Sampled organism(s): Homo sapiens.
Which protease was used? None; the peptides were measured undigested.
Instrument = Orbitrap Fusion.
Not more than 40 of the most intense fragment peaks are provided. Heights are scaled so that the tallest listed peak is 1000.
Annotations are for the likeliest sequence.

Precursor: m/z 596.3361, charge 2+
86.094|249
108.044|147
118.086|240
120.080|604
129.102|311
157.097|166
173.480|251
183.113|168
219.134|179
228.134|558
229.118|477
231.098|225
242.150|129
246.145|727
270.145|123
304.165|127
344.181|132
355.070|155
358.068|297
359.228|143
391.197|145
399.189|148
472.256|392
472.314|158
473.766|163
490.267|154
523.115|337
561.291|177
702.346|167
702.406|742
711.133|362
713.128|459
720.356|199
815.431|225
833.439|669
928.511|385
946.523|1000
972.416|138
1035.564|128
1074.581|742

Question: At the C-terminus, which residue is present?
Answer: Valine (V).

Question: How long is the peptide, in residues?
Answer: 11 residues.

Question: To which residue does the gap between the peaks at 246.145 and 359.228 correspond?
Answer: Subtraction gives 113.083, which matches the residue mass of leucine or isoleucine (L/I) (113.084).

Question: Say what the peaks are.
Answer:
ion	m/z
y1	118.086
y2	246.145
y3	359.228
y4	472.314
y6	702.406
y9	1035.564
b2	157.097
b3	304.165
b4	391.197
b5	490.267
b7	720.356
b8	833.439
b9	946.523
b10	1074.581
y2-H2O	228.134
y2-NH3	229.118
b5-H2O	472.256
b7-H2O	702.346
b8-H2O	815.431
b9-H2O	928.511
a2	129.102
int(TE)	231.098
int(IQ)	242.150
int(TEL)	344.181
imm. L/I	86.094
imm. F	120.080

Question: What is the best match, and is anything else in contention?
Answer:
#1 GVFSVTELIQV - firm, 99%

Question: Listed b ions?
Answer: b2, b3, b4, b5, b7, b8, b9 and b10.